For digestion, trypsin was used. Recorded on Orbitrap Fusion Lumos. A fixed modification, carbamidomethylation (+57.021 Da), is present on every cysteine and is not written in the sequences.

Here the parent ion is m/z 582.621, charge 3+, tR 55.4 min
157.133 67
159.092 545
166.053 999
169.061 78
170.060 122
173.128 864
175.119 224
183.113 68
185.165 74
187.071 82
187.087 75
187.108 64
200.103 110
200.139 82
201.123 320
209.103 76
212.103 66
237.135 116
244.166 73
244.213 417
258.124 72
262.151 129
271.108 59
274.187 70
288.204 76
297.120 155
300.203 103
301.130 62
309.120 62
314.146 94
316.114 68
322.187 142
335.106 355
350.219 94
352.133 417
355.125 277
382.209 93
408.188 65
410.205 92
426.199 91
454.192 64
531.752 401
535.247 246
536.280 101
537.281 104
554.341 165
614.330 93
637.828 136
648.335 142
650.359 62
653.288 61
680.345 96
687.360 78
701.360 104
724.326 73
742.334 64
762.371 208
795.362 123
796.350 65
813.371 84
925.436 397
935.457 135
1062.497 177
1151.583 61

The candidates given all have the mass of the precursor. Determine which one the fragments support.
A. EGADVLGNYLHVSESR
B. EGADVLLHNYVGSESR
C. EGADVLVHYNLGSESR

Answer: C (EGADVLVHYNLGSESR).

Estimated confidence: near certain
Explained peaks: y1 +R = 175.12, y2 +S = 262.15, y5 +GSE = 535.25, y6 +L = 648.34, y7 +N = 762.37, y8 +Y = 925.44, y9 +H = 1062.50, y9²⁺ = 531.75, y11²⁺ +LV = 637.83, y12²⁺ +V = 687.36, b2 +EG = 187.07, b2-H2O = 169.06, b4-H2O = 355.13, b5-H2O = 454.19, int(LVH) = 350.22